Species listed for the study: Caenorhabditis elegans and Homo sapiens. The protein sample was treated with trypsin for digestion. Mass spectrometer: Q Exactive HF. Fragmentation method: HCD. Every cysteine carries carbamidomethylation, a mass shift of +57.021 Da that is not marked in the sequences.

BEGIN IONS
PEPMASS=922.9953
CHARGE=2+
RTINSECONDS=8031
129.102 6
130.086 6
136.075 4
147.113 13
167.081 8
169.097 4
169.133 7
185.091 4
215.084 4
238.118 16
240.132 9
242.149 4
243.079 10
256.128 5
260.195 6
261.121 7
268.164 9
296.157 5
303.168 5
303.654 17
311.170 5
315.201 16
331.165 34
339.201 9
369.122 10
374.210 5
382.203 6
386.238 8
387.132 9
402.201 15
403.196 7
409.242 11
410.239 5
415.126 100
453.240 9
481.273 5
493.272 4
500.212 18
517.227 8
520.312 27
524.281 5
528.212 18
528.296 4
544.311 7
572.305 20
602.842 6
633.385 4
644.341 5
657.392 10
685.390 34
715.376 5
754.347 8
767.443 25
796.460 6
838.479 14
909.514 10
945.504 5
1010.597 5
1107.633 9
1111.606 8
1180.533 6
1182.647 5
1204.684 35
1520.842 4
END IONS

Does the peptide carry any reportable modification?
Reportable modification: yes; cyclisation to pyroglutamate on the N-terminus.

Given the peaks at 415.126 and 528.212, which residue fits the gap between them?
gap=113.086; residue=leucine or isoleucine (L/I); residue mass=113.084

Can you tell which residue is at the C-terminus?
K, that is, lysine.

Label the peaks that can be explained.
147.113 = y1 +K | 260.195 = y2 +L | 520.312 = y4 +PY | 633.385 = y5 +I | 796.460 = y6 +Y | 1010.597 = y8 +TI | 1107.633 = y9 +P | 1204.684 = y10 +P | 602.842 = y10(2+) | 243.079 = b2 +[Gln->pyro-Glu]-QM | 415.126 = b4 +GD | 528.212 = b5 +L | 129.102 = y1-H2O | 130.086 = y1-NH3 | 215.084 = a2 | 387.132 = a4 | 500.212 = a5 | 296.157 = int PPT | 409.242 = int LPPT | 572.305 = int PPTIY | 685.390 = int PPTIYI | 136.075 = imm Y

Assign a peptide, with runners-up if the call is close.
[Gln->pyro-Glu]-QMGDLLPPTIYIPYLK [very strong]

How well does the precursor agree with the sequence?
Taking 922.9970 as the calculated m/z, the error equals -1.8 ppm.

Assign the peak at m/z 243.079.
The peak at m/z 243.079 is b2: the first 2 residues (QM), charge 1+.

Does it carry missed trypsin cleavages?
No missed cleavages.